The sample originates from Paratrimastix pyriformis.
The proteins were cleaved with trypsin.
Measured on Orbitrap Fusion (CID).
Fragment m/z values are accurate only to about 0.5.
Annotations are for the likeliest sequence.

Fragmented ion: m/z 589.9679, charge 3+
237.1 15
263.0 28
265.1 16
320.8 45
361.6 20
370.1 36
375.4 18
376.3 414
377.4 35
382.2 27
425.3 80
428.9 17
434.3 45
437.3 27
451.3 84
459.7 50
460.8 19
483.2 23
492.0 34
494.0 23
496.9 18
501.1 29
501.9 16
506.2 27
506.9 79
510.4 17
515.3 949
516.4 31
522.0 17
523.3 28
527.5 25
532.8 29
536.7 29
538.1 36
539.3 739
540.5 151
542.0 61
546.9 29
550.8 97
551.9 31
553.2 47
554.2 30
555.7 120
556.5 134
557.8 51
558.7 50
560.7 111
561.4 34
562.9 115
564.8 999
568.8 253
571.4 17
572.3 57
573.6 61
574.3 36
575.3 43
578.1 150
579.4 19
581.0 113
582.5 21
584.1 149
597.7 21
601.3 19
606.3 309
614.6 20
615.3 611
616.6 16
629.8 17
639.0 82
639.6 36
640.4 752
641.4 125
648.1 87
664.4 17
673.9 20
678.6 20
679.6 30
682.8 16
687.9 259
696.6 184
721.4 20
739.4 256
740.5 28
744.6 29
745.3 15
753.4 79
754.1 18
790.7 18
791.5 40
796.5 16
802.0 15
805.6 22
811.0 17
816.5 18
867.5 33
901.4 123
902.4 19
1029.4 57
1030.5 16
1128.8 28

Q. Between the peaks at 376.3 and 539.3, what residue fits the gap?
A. Gap of 163.0 observed, consistent with residue mass 163.1 for tyrosine (Y).

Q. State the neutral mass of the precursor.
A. 1766.882 Da, calculated as (m/z − 1.00728) × 3.

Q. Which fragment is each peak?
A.
b2	263.0
y1	376.3
y1 13C	377.4
b8++	451.3
b9++	515.3
y2	539.3
b10-H2O++	555.7
y8++	560.7
b10++	564.8
parent-H2O+++	584.1
b11-H2O++	606.3
b11++	615.3
y9++	639.0
y3	640.4
y3 13C	641.4
b5	648.1
y10++ or b12++	696.6
y4-H2O	721.4
y4	739.4
y4 13C	740.5
y11++	753.4
y5	867.5
b8	901.4
b8 13C	902.4
b9	1029.4
b9 13C	1030.5

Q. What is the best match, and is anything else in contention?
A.
1. M[+15.9949]DNDRPGVQVTYK[+229.1629] | very strong, 99%

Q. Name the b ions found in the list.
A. b2, b5, b8, b9, b10 and b11.

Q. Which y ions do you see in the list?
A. y1, y2, y3, y4, y5, y8, y9 and y11.

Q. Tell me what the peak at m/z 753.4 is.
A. m/z 753.4 is labelled y11++, which refers to the last 11 residues (NDRPGVQVTYK), charge 2+.